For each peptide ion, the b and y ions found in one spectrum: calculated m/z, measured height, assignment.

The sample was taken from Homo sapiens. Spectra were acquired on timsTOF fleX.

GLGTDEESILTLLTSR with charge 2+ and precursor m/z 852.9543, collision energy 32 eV
262.151 220 y2
329.182 169 b4
363.199 497 y3
444.209 223 b5
476.283 617 y4
573.251 43 b6
589.367 412 y5
690.414 745 y6
702.294 367 b7
789.326 301 b8
803.499 999 y7
902.410 376 b9
916.583 313 y8
1003.615 452 y9
1015.494 252 b10
1116.542 140 b11
1132.657 207 y10
1229.626 220 b12
1261.700 110 y11
1342.710 52 b13
1376.727 54 y12
1443.758 63 b14
1477.774 70 y13
1530.790 88 b15
1534.796 20 y14

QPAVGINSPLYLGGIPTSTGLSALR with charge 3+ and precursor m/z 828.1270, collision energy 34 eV
446.272 453 y4
501.783 999 y10(2+)
559.356 398 y5
586.835 531 y12(2+)
615.346 780 y13(2+)
616.378 468 y6
680.373 367 b7
717.425 234 y7
753.420 671 y15(2+)
767.405 406 b8
804.457 500 y8
858.488 578 y17(2+)
905.505 211 y9
977.541 234 b10
1002.558 866 y10
1115.642 351 y11
1140.605 952 b11
1229.685 453 y13
1253.689 172 b12
1310.710 234 b13
1480.816 258 b15

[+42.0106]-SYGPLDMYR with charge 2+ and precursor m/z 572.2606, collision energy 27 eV
293.113 188 b2
350.135 565 b3
447.187 500 b4
469.223 579 y3
584.250 630 y4
697.334 369 y5
794.387 999 y6
851.408 927 y7

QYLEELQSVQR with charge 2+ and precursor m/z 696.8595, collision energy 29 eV
292.129 999 b2
405.213 687 b3
489.278 722 y4
534.256 544 b4
617.337 268 y5
663.298 455 b5
730.421 999 y6
859.463 375 y7
904.441 482 b7
988.506 339 y8
1101.590 687 y9